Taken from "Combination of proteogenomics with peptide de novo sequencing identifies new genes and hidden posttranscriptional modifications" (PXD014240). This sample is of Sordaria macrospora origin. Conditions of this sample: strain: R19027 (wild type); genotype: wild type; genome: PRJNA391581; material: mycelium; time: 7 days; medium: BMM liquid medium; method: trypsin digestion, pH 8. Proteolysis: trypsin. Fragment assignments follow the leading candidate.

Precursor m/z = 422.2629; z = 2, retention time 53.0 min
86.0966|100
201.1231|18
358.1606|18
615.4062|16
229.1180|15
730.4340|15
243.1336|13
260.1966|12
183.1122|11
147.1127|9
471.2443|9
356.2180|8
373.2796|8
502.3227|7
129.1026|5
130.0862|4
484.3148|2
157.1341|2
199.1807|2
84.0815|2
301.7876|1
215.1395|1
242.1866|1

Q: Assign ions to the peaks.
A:
86.10	immonium L/I
201.12	a(2)
358.16	internal DIE
615.41	y(5)
229.12	b(2)
730.43	y(6)
243.13	internal IE
260.20	y(2)
147.11	y(1)
471.24	b(4)
356.22	internal IEI
373.28	y(3)
502.32	y(4)
129.10	y(1)-H2O
130.09	y(1)-NH3
484.31	y(4)-H2O
84.08	immonium K-NH3
215.14	internal IE-CO
242.19	y(2)-H2O

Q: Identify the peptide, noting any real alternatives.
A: LDIEIIK
Conf.: secure
Next best: n/a

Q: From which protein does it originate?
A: 3-phytase (SMACR_02975, A0A8S8ZYR7), residues 515 to 521.

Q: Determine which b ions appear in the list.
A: b2 and b4.